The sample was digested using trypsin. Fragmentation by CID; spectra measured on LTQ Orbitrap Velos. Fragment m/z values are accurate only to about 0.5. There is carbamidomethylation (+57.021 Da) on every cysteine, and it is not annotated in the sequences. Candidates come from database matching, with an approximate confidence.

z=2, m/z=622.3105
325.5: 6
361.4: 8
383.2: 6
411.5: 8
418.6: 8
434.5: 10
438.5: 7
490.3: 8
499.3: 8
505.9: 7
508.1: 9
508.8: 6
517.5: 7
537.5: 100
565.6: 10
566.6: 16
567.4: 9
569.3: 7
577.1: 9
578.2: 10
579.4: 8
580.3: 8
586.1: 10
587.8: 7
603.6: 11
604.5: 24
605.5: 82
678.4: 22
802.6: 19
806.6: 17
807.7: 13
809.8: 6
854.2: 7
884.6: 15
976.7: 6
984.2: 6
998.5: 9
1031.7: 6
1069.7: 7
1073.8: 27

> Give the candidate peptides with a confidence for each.
GLPGIQGMEGER
Assignment confidence: 99%

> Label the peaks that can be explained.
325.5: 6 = b4
361.4: 8 = y3
383.2: 6 = unknown
411.5: 8 = unknown
418.6: 8 = unknown
434.5: 10 = unknown
438.5: 7 = b5
490.3: 8 = y4
499.3: 8 = unknown
505.9: 7 = unknown
508.1: 9 = unknown
508.8: 6 = unknown
517.5: 7 = unknown
537.5: 100 = y10^2
565.6: 10 = unknown
566.6: 16 = b6
567.4: 9 = unknown
569.3: 7 = unknown
577.1: 9 = unknown
578.2: 10 = unknown
579.4: 8 = unknown
580.3: 8 = unknown
586.1: 10 = unknown
587.8: 7 = unknown
603.6: 11 = unknown
604.5: 24 = y5-17
605.5: 82 = b7-18
678.4: 22 = y6
802.6: 19 = unknown
806.6: 17 = y7
807.7: 13 = unknown
809.8: 6 = unknown
854.2: 7 = unknown
884.6: 15 = unknown
976.7: 6 = y9
984.2: 6 = unknown
998.5: 9 = unknown
1031.7: 6 = unknown
1069.7: 7 = b11
1073.8: 27 = y10

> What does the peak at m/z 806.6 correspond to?
The peak at m/z 806.6 comes from y7, that is, the last 7 residues (QGMEGER), charge 1+.

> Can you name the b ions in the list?
b4, b5, b6 and b11.

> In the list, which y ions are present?
y3, y4, y6, y7, y9 and y10.

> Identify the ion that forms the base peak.
Peak at m/z 537.5, assigned y10^2: the last 10 residues (PGIQGMEGER), charge 2+.